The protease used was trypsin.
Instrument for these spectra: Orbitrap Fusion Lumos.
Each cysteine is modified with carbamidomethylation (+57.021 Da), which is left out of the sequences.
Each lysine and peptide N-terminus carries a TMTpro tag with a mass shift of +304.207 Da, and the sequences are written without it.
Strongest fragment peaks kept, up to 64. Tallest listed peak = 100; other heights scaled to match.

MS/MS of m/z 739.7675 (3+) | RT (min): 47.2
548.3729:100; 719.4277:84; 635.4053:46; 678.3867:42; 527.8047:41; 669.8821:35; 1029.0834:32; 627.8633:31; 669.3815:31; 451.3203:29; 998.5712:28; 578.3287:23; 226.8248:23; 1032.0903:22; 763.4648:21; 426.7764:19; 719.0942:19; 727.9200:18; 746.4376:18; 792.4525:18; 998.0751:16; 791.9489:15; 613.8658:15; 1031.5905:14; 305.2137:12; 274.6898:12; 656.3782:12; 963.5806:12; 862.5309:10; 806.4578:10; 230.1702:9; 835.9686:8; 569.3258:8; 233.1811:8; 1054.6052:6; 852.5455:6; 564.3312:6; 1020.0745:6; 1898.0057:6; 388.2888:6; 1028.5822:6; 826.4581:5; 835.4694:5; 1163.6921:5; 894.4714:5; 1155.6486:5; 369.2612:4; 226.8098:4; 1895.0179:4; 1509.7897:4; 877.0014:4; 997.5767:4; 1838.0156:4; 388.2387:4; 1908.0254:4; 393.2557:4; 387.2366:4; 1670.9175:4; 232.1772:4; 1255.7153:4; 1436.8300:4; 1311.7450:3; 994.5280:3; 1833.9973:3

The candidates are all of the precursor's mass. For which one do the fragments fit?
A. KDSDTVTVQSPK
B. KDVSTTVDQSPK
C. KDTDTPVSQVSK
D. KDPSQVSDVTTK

KDSDTVTVQSPK, listed as A.

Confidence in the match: 0.99
Ions assigned: 451.3203 y1; 548.3729 y2; 274.6898 y2^2; 635.4053 y3; 763.4648 y4; 862.5309 y5; 963.5806 y6; 1163.6921 y8; 369.2612 b1^2; 852.5455 b2; 426.7764 b2^2; 1054.6052 b4; 527.8047 b4^2; 1155.6486 b5; 578.3287 b5^2; 627.8633 b6^2; 678.3867 b7^2; 727.9200 b8^2; 791.9489 b9^2; 835.4694 b10^2; 746.4376 y4-NH3; 569.3258 b5-H2O^2; 669.3815 b7-H2O^2; 1436.8300 b8-H2O; 826.4581 b10-H2O^2; 305.2137 cleaved tag; 669.8821 b7-H2O^2 M+1; 792.4525 b9^2 M+1; 835.9686 b10^2 M+1